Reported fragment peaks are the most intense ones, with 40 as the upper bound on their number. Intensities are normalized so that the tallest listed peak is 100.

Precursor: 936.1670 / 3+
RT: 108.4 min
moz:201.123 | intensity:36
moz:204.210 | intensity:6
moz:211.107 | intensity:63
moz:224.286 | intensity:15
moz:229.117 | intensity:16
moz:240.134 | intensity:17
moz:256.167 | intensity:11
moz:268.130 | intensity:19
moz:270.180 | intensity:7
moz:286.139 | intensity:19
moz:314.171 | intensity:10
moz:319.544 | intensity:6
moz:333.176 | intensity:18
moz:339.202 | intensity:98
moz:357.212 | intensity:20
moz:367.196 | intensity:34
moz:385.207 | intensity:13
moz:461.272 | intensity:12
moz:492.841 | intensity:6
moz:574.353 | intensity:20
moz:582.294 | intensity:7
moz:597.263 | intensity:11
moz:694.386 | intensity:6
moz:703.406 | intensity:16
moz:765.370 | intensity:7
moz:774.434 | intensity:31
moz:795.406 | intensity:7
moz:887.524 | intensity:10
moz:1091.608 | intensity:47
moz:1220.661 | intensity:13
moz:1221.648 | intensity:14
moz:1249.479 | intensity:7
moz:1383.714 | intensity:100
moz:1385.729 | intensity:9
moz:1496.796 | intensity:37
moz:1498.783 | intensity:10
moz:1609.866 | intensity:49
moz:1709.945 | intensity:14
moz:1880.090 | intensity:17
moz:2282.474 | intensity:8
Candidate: EVGVVDSGGQGLVLIYEGFLAELKGEK - 99%
Share of listed intensity explained: 69%
Bond coverage: 14 of 26
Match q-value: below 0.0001
Protein: DAK2 domain fusion YloV family protein (BG04_1146, A0A0B6AIX0)
Protein positions: 181-207
Species: Priestia megaterium
Precursor neutral mass: 2805.479 Da
Stretches of unproven order: E1-V2, V5-V13, G18-F19, G25-K27
Fragment annotation: 201.123 -> a2, 211.107 -> b2-18, 229.117 -> b2, 256.167 -> int(VGV), 268.130 -> b3-18, 270.180 -> int(GLV), 286.139 -> b3, 314.171 -> int(VVD), 333.176 -> y3, 357.212 -> a4, 367.196 -> b4-18, 385.207 -> b4, 461.272 -> y4, 574.353 -> y5, 703.406 -> y6, 774.434 -> y7, 887.524 -> y8, 1091.608 -> y10, 1220.661 -> y11, 1383.714 -> y12, 1496.796 -> y13, 1609.866 -> y14

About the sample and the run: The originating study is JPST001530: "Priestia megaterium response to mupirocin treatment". Species: Priestia megaterium NBRC 15308 = ATCC 14581. Sample conditions: strain: NBRC 15308 (ATCC 14581). Protease for the digest: trypsin. MS/MS acquired on Q Exactive.